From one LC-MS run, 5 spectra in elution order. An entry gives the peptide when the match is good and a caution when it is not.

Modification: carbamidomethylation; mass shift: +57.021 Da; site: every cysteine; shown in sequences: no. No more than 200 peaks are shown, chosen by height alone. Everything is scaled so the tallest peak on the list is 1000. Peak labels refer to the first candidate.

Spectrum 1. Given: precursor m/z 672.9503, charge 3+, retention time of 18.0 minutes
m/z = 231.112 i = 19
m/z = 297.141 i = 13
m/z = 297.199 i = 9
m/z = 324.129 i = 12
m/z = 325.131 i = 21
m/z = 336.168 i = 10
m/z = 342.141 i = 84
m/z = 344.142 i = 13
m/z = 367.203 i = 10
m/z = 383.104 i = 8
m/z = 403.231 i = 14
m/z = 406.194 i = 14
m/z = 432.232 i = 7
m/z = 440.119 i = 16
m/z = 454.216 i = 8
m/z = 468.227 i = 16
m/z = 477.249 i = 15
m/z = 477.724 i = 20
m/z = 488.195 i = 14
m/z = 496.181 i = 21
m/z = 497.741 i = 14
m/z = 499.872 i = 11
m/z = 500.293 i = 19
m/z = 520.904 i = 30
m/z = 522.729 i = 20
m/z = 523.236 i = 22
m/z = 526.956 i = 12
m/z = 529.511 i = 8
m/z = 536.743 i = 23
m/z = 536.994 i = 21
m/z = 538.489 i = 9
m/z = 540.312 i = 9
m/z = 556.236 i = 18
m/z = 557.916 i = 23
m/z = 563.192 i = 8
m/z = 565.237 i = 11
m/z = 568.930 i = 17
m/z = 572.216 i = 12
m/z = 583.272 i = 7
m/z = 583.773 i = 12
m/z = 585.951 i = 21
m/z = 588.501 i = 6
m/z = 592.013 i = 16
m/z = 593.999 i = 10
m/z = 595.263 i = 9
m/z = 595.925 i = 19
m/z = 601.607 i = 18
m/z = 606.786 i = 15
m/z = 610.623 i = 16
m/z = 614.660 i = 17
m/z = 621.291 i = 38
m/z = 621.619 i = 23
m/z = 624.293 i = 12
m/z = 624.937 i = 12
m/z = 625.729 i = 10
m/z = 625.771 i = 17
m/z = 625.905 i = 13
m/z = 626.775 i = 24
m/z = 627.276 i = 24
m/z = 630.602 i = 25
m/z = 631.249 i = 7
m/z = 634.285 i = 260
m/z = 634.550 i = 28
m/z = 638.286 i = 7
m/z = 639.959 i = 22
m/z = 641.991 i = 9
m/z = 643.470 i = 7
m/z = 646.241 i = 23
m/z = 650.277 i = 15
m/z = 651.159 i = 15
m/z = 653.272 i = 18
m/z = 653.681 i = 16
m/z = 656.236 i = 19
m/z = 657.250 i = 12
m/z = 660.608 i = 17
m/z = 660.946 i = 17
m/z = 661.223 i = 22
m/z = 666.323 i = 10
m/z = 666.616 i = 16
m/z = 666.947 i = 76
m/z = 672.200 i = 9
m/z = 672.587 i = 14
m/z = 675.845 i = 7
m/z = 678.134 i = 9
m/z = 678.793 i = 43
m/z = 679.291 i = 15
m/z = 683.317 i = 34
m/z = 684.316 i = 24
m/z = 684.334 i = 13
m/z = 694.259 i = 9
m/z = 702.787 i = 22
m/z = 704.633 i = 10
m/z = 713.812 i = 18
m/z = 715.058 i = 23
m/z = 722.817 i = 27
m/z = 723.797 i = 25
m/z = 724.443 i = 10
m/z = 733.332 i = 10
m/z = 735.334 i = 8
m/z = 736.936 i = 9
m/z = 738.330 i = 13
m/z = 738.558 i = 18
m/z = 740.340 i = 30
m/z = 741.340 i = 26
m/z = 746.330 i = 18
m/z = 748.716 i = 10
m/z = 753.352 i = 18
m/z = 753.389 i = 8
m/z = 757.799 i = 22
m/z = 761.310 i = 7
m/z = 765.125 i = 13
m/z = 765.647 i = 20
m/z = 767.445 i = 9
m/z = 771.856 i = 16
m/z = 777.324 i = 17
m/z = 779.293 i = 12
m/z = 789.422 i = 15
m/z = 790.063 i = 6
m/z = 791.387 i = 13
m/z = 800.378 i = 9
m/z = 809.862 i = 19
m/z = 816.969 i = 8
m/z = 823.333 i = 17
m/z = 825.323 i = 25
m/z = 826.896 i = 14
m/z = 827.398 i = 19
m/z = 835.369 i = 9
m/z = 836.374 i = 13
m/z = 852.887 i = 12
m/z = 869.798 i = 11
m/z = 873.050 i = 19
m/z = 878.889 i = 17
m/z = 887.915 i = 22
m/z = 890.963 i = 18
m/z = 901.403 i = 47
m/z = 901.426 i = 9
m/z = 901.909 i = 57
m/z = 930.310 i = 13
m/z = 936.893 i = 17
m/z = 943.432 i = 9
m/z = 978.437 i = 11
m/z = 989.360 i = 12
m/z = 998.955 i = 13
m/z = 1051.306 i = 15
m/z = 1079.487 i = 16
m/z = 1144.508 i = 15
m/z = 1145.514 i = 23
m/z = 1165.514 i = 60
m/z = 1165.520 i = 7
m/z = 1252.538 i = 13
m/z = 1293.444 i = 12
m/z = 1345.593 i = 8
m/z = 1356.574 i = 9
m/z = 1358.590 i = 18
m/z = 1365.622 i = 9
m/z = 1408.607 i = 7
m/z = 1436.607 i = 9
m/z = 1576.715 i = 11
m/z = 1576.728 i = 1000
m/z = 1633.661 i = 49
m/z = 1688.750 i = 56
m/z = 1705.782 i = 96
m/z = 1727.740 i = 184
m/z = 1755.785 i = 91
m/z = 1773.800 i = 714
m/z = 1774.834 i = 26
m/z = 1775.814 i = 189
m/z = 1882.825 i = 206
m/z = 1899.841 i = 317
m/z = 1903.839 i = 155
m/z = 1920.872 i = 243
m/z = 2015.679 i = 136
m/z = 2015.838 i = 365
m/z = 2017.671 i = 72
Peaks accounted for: no ion series assigned
Match: not identified
Neutral mass: 2015.829 Da

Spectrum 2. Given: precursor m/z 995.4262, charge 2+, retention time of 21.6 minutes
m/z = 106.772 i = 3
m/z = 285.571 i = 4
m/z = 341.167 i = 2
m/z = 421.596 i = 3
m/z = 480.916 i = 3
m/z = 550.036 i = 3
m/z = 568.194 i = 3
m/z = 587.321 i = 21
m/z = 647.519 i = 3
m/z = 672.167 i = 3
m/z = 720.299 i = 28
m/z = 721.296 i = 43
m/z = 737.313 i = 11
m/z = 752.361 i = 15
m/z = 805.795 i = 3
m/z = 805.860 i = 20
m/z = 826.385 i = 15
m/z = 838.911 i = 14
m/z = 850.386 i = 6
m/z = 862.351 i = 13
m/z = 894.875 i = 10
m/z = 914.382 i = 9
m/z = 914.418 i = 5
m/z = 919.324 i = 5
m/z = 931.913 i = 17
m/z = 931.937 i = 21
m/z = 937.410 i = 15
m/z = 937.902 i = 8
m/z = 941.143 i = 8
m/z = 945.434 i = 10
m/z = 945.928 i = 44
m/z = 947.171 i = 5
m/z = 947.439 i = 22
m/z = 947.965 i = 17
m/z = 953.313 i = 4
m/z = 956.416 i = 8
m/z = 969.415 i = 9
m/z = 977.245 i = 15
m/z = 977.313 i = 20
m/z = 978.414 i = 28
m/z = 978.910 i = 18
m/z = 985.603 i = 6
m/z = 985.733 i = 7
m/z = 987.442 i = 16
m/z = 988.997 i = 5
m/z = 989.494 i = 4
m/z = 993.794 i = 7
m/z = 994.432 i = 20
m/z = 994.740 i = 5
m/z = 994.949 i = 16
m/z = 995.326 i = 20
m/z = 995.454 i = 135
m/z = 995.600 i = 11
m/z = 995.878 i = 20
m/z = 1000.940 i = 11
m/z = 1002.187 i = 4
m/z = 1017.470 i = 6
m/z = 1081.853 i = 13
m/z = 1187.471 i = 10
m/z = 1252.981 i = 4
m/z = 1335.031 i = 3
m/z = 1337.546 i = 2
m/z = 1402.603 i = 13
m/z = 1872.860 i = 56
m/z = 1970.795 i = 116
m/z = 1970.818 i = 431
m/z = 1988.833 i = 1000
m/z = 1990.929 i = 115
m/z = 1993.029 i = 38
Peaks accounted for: y5 = 737.31, y6 = 850.39, y10 = 1402.60, y13^2 = 894.88, y5-17 = 720.30
Match: NSWEART[+79.9663]TNLRMDCR
Conf.: unlikely, 25%
Not ruled out: NSWEARTT[+79.9663]NLRMDCR (unlikely, 25%)
Neutral mass: 1988.838 Da

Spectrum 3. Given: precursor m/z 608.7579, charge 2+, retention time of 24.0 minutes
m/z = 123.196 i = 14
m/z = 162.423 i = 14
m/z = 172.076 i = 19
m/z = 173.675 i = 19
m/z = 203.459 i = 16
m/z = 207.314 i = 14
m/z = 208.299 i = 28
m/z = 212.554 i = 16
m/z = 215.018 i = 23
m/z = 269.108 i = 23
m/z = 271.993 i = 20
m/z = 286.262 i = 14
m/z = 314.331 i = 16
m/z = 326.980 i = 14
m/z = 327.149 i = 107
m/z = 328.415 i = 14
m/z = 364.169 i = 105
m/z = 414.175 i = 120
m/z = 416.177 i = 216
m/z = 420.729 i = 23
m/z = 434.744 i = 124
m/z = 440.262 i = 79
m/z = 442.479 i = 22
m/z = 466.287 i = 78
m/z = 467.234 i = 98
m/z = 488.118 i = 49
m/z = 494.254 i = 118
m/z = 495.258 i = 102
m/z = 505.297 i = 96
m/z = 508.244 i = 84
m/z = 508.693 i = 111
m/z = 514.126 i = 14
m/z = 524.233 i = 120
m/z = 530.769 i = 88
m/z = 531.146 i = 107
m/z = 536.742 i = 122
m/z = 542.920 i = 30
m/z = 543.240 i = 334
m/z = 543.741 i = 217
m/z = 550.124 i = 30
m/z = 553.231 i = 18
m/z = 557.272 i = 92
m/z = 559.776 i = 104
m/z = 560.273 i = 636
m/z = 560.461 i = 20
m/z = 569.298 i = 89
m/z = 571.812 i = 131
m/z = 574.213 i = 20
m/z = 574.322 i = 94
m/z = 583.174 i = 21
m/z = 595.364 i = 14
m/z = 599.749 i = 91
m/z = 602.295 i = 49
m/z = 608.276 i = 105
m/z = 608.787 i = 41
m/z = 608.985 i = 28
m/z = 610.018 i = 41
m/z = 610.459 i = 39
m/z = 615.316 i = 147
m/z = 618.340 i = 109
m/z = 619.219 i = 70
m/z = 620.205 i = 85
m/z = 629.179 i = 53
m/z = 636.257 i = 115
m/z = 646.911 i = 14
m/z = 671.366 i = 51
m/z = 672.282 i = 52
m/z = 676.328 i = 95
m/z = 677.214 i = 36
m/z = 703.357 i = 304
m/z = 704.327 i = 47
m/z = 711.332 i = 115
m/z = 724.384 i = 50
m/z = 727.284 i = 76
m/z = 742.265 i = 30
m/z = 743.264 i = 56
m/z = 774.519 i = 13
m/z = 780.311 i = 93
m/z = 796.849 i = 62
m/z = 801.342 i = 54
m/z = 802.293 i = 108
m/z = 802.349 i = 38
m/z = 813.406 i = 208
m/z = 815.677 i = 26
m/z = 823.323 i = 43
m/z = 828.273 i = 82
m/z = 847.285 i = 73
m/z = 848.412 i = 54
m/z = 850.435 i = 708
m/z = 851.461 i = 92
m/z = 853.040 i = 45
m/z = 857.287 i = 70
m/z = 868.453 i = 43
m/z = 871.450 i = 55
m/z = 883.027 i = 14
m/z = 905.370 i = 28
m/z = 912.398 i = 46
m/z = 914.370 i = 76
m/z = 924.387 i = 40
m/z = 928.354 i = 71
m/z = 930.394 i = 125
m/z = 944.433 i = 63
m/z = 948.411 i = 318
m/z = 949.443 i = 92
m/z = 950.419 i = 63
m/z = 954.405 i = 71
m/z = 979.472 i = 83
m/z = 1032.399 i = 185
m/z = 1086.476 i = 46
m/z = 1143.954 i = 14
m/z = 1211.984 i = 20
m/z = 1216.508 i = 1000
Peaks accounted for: y5 = 505.30, y7 = 801.34, y8 = 948.41, y9^2 = 543.24, b2 = 269.11, b3 = 416.18, y6-98 = 574.32, y8-98 = 850.44, y8-18 = 930.39, y9-98^2 = 494.25, precursor-98^2 = 559.78, precursor-18^2 = 599.75, precursor = 1216.51, y9^2 isotope = 543.74, y7 isotope = 802.35
Match: MHFES[+79.9663]GSTLK
Conf.: likely, 80%
Not ruled out: MHFESGS[+79.9663]TLK (unlikely, 10%); MHFESGST[+79.9663]LK (unlikely, 5%)
Neutral mass: 1215.501 Da

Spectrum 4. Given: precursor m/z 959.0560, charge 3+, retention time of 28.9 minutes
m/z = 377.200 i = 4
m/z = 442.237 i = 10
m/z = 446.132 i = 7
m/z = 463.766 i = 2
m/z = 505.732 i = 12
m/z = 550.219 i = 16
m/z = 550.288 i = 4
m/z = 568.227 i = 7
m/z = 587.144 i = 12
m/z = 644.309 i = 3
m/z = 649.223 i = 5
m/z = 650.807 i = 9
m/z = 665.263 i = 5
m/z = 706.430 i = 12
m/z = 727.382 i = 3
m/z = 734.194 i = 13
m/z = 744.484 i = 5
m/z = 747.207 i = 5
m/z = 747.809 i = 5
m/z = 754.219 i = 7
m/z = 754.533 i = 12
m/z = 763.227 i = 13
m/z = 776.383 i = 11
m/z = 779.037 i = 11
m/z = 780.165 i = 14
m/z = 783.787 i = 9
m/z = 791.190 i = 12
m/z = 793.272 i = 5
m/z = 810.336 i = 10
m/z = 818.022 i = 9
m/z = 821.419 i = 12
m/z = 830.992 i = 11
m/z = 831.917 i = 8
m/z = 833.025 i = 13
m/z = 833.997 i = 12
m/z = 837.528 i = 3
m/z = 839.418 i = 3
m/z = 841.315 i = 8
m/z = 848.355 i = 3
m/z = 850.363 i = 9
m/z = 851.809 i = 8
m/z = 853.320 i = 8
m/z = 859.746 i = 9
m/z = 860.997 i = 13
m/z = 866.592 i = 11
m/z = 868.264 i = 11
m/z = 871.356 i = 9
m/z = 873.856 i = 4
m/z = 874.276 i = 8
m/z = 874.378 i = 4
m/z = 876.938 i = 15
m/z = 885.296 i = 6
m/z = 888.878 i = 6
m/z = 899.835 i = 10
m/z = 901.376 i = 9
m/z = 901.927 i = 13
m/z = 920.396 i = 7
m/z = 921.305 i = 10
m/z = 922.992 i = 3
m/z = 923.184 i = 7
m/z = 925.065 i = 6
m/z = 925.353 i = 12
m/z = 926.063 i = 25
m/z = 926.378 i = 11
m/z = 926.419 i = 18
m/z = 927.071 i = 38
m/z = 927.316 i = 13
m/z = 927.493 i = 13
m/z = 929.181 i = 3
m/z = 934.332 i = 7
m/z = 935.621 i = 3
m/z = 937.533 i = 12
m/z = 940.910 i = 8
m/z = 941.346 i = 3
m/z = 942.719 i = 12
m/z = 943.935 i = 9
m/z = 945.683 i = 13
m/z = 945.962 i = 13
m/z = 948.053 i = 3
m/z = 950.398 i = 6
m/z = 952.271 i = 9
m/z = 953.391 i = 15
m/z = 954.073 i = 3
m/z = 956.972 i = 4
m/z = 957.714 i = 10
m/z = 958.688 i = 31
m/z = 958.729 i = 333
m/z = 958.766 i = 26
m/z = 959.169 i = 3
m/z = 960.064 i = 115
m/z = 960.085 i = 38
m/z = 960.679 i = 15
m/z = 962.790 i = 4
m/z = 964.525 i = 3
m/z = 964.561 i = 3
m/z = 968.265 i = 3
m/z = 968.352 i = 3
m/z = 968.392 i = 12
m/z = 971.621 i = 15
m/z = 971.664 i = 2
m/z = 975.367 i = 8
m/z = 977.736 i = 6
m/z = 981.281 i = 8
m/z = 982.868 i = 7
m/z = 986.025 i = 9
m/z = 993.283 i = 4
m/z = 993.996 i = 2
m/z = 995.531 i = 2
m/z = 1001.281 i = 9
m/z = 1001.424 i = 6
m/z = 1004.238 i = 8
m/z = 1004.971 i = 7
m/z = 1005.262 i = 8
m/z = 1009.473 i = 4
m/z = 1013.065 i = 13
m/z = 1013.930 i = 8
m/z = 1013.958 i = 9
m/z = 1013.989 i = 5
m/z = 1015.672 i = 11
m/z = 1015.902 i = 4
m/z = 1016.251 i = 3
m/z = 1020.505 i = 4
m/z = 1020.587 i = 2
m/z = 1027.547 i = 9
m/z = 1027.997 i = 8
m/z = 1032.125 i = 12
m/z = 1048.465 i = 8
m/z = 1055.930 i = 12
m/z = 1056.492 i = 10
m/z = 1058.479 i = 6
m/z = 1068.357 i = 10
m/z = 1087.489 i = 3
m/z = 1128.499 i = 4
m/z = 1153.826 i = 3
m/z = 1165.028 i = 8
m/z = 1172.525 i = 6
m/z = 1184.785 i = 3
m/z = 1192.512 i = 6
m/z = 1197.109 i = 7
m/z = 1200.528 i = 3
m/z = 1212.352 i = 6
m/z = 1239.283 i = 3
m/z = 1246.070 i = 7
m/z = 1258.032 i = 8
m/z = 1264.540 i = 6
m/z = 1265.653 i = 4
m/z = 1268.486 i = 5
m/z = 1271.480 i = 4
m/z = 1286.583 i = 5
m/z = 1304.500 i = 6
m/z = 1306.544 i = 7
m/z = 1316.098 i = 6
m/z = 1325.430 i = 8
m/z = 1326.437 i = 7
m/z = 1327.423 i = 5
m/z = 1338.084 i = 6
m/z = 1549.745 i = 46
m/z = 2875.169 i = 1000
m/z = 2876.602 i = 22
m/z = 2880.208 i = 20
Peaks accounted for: no ion series assigned
Match: no reliable match
Neutral mass: 2874.146 Da

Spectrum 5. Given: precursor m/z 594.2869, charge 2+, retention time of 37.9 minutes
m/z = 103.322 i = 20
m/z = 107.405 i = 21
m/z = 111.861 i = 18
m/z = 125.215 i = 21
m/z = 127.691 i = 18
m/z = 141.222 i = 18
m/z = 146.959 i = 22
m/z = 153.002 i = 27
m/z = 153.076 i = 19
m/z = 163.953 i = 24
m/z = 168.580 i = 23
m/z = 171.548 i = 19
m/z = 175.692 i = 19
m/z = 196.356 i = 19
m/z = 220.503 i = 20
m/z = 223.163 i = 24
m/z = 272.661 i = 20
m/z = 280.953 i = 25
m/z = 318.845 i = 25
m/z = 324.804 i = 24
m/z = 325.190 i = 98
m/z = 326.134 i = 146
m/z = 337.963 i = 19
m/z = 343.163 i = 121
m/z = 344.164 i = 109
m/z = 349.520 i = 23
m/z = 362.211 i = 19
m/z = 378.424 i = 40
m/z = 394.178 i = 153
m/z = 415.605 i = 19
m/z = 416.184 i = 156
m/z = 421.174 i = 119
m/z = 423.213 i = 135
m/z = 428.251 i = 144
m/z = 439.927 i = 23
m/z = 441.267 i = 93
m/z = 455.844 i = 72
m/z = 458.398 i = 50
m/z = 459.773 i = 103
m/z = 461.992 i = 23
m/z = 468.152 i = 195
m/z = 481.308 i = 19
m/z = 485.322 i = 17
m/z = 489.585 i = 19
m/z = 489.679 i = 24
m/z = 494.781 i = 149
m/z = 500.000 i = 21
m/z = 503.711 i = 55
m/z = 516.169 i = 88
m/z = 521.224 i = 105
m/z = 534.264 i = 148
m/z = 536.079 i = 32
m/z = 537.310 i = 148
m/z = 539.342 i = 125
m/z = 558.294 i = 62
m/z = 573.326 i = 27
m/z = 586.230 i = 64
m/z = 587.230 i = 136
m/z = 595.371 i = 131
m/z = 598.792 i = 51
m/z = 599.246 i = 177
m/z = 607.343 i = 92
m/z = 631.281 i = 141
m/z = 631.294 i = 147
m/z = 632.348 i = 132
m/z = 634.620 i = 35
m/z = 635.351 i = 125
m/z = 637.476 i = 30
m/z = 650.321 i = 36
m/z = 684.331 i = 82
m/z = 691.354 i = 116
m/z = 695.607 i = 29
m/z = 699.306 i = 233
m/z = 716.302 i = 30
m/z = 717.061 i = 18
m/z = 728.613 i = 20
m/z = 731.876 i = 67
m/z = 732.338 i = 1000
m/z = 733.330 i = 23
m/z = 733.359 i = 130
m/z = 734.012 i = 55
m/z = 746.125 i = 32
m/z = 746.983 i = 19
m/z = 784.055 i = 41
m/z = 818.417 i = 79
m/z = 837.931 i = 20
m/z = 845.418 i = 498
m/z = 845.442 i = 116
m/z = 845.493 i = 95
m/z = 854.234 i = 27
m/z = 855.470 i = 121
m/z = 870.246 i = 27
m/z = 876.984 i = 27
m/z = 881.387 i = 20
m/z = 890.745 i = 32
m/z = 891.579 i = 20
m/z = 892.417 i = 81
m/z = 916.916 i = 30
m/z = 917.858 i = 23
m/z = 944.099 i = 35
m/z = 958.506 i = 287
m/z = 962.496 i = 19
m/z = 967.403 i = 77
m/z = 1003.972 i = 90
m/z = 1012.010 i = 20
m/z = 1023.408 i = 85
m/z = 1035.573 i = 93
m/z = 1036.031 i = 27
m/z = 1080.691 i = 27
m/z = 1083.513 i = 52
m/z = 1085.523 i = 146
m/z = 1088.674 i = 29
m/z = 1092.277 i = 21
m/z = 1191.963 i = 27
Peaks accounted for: y4 = 631.28, y5 = 732.34, y6 = 845.42, y6^2 = 423.21, y7 = 958.51, b3 = 343.16, b3-17 = 326.13, TY[+79.9663]LQ internal = 586.23
Match: NDLITY[+79.9663]LQK
Conf.: probable, 85%
Not ruled out: none found
Calculated mass: 1186.5635 Da
Share of listed intensity explained: 27%
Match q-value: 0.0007
Neutral mass: 1186.559 Da
Order not shown by the fragments: N1-D2, Y6-K9

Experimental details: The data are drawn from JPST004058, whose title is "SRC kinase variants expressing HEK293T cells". The sample analysed here came from Homo sapiens. Sample details: strain: HEK293T; material: cell lysate; extract: TiO2 phosphopeptide enrichment. Digestion protease: trypsin.